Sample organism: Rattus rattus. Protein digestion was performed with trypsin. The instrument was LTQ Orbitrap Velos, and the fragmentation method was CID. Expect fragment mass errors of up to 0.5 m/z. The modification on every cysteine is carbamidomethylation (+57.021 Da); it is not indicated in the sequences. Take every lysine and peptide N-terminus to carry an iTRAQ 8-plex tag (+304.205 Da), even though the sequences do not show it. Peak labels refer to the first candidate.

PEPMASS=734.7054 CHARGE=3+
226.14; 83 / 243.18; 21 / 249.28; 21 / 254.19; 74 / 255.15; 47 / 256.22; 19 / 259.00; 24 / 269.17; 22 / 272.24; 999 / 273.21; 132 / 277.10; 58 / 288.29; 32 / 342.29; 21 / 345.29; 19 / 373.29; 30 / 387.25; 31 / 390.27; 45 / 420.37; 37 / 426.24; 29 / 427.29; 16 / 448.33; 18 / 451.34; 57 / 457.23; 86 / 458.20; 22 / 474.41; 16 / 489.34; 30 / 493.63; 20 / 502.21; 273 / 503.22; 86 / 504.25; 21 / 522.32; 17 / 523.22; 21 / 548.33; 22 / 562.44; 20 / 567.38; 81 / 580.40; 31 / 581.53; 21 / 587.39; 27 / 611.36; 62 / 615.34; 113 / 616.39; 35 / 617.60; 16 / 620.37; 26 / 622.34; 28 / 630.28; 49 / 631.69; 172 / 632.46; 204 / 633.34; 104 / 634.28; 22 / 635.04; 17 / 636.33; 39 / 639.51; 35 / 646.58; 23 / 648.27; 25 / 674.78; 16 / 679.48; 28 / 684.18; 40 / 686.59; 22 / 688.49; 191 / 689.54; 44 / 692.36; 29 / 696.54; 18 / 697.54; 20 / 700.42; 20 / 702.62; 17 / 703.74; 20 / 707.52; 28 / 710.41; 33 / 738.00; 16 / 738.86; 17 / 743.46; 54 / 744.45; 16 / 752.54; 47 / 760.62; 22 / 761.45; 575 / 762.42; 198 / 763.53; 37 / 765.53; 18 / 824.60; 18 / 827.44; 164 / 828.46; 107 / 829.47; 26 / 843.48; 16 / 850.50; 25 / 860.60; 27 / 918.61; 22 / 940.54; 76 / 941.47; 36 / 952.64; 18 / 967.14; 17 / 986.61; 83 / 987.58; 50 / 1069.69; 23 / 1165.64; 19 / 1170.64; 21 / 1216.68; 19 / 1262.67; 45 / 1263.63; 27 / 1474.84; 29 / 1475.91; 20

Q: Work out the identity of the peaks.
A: 272.24 y2, 761.45 b5, 502.21 y4, 762.42 b5 M+1, 688.49 b10++, 631.69 b9++, 827.44 y7, 615.34 b4-H2O, 828.46 y7 M+1, 503.22 y4 M+1, 986.61 b7, 567.38 b8++, 940.54 y8, 254.19 y2-H2O, 743.46 b5-H2O, 987.58 b7 M+1, 1262.67 b9, 420.37 b1, 941.47 y8 M+1, 616.39 b4-H2O M+1, 710.41 y6-H2O, 387.25 y3, 1474.84 b11, 1263.63 b9 M+1, 1069.69 y9, 1475.91 b11 M+1, 1216.68 y10, 744.45 b5-H2O M+1

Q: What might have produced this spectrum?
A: DGGVQPQFEIVPEDDPR 0.99

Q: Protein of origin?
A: Transforming growth factor beta regulator 1 (Tbrg1, Q5PQK8, Rattus norvegicus), residues 235 to 251 (not unique: other genes encoding it, 2).

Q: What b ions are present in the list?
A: b1, b5, b7, b8, b9, b10 and b11.